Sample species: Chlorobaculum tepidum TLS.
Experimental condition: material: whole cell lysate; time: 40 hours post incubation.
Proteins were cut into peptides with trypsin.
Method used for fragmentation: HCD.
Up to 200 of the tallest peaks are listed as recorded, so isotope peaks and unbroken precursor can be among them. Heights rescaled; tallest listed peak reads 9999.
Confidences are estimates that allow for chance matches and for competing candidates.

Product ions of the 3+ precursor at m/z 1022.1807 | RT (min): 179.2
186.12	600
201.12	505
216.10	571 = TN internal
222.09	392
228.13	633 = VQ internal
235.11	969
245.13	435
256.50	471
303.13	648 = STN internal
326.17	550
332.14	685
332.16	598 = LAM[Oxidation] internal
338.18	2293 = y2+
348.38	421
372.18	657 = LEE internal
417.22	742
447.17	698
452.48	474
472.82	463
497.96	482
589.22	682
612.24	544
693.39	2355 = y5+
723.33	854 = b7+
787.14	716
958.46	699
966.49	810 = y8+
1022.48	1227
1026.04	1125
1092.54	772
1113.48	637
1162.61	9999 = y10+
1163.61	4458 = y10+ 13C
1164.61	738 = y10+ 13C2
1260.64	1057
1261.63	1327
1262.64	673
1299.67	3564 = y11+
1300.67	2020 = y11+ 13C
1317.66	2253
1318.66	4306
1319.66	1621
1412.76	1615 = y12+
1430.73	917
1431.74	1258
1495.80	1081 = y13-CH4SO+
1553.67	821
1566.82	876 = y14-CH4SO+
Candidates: {"TGYSTNVQVLEELAM[Oxidation]LHPVASDLLEYR": "very likely"}
Mods: oxidation on M15
Formula: C135H214N34O45S
Intensity explained: 54%
Backbone bonds with an ion: 7 of 26
Source protein: DNA polymerase I (polA, Q8KBW5)
Location: 624-650
Precursor neutral mass: 3063.520 Da
Stretches of unproven order: T1-V7, Q8-M15, P18-V19, A20-D22, L23-E25, Y26-R27